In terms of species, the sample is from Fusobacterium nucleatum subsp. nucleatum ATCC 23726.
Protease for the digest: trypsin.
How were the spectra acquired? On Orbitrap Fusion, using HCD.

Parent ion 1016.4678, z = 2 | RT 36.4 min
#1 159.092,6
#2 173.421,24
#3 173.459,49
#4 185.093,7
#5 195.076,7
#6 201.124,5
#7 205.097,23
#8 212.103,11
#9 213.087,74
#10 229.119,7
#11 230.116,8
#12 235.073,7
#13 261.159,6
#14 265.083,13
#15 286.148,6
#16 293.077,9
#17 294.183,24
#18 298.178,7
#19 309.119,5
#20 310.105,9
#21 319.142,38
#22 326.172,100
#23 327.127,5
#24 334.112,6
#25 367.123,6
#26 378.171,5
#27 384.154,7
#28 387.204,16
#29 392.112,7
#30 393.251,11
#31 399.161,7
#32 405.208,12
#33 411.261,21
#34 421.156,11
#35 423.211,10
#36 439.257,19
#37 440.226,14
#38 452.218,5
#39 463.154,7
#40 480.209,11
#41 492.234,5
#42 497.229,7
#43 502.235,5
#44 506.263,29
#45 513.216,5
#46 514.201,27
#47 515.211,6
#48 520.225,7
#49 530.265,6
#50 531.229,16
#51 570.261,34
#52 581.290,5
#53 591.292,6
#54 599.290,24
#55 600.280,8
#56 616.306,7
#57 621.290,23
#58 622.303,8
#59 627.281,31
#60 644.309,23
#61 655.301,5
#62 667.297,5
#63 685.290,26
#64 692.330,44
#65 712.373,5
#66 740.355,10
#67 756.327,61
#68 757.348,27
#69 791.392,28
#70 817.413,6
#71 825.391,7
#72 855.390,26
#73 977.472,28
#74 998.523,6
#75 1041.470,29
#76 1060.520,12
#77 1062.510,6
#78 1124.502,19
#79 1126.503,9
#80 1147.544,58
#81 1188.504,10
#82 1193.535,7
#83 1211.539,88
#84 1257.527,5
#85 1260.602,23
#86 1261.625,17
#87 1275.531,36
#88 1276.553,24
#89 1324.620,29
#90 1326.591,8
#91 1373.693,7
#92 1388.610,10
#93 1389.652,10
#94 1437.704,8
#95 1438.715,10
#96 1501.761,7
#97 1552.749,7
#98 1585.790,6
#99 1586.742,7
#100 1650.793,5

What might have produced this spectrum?
FGNPDLISM(+15.99)WVADM(+15.99)EFK
Reliability: 0.99
Runners-up: none

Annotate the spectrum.
294.18 = y2; 570.26 = y4; 685.29 = y5; 756.33 = y6; 855.39 = y7; 1041.47 = y8; 1188.50 = y9; 1275.53 = y10; 1388.61 = y11; 205.10 = b2; 319.14 = b3; 531.23 = b5; 644.31 = b6; 405.21 = y3-H2O; 506.26 = y4-CH4SO; 621.29 = y5-CH4SO; 692.33 = y6-CH4SO; 791.39 = y7-CH4SO; 977.47 = y8-CH4SO; 1211.54 = y10-CH4SO; 1257.53 = y10-H2O; 1324.62 = y11-CH4SO; 1437.70 = y12-CH4SO; 1552.75 = y13-CH4SO; 399.16 = b4-NH3; 513.22 = b5-H2O; 514.20 = b5-NH3; 627.28 = b6-NH3; 740.36 = b7-NH3; 326.17 = internal PDL; 384.15 = internal GNPD; 392.11 = internal DM(+15.99)E; 421.16 = internal SM(+15.99)W; 439.26 = internal PDLI; 463.15 = internal ADM(+15.99)E; 520.23 = internal SM(+15.99)WV; 159.09 = immonium W; 1438.72 = y12-CH4SO iso1

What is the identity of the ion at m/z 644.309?
The peak at m/z 644.309 is b6: the first 6 residues (FGNPDL), charge 1+.